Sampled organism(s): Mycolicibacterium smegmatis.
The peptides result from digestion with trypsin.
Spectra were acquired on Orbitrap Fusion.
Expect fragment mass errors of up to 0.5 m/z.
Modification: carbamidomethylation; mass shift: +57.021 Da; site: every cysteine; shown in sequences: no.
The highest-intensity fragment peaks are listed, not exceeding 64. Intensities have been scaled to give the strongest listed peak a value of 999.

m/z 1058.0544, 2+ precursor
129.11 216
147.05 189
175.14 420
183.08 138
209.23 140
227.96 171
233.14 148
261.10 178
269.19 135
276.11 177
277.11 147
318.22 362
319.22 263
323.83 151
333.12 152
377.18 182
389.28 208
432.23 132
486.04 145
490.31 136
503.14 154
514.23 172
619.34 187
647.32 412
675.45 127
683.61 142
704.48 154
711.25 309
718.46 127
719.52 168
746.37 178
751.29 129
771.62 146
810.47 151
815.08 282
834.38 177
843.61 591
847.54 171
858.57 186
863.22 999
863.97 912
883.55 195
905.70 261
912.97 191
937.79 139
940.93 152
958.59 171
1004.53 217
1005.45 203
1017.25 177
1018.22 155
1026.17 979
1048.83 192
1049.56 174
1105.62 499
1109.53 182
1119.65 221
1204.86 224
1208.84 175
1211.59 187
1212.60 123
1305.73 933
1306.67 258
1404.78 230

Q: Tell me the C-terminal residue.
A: Arginine (R).

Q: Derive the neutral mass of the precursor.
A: (m/z − 1.00728) × 2 = 2114.094 Da.

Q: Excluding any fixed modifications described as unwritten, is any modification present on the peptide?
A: Yes, this peptide carries oxidation on M5.

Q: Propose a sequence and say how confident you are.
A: VAAGM[Oxidation]GAHVTVFDLNINTLR - very strong

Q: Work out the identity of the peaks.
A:
1305.73 y11
863.97 b17++
843.61 y7
1105.62 y9
175.14 y1
711.25 b8
1306.67 y11 13C
1404.78 y12
389.28 y3
958.59 y8
503.14 b6 or y4
810.47 b9
771.62 y13++
937.79 y17++